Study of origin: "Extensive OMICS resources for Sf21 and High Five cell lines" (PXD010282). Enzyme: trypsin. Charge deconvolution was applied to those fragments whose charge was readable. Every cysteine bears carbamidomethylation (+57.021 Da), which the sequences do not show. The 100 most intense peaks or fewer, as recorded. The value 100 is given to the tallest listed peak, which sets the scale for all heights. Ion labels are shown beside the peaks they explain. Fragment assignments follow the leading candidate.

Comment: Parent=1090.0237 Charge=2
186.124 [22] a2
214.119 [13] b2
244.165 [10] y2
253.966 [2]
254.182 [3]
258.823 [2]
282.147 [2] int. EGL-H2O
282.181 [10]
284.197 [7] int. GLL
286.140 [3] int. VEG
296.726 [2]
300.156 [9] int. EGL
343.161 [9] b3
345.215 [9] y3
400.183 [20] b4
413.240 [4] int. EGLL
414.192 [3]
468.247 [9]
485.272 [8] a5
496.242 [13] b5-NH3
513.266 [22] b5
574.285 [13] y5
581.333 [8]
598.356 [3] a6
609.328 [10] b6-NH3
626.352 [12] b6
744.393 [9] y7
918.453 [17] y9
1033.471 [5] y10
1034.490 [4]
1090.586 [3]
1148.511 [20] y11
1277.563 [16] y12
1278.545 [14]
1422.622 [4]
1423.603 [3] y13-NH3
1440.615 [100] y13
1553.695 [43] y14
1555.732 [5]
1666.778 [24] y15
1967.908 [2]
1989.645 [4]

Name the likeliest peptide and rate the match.
NVEGLLIYEDDSSGLNDTPK
Probability correct: 99%

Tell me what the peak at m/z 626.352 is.
m/z 626.352 is identified as b6, representing the first 6 residues (NVEGLL), charge 1+.

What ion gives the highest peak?
The peak at m/z 1440.615 is y13: the last 13 residues (YEDDSSGLNDTPK), charge 1+.

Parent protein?
Uncharacterized protein LOC113496571 (LOC113496571, A0A7E5VU14, Trichoplusia ni), residues 307 to 326.